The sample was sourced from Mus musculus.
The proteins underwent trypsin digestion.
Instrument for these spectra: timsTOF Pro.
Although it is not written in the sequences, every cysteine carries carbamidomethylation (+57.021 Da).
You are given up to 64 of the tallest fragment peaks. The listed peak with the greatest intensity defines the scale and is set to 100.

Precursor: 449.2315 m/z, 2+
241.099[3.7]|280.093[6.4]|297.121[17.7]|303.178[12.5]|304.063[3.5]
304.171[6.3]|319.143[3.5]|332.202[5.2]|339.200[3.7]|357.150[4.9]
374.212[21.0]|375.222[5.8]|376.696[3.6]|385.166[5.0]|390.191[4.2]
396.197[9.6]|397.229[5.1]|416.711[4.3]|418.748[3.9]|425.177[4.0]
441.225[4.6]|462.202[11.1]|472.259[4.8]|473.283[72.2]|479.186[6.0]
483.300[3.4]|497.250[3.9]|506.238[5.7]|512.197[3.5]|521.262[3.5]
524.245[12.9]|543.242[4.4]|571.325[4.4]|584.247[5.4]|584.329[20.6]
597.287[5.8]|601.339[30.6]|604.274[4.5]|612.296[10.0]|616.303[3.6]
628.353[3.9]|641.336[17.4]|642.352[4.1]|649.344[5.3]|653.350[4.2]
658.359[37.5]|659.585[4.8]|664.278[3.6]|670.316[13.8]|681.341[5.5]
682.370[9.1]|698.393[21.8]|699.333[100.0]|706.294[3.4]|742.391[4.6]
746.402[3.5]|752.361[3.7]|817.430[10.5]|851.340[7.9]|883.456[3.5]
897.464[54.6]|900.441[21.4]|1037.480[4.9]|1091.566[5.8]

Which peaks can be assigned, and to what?
303.18 = y3; 374.21 = y4; 473.28 = y5; 601.34 = y6; 658.36 = y7; 297.12 = b3; 425.18 = b4; 524.25 = b5; 641.34 = y7-NH3; 280.09 = b3-NH3; 506.24 = b5-H2O

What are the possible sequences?
(pyro)-QQGQVAGAR
How sure: 99%

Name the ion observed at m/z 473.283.
That's y5 at m/z 473.283, in other words the last 5 residues (VAGAR), charge 1+.

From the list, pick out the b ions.
b3, b4 and b5.

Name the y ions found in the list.
y3, y4, y5, y6 and y7.

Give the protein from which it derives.
Protein bassoon (Bsn, O88737), residues 1211 to 1219.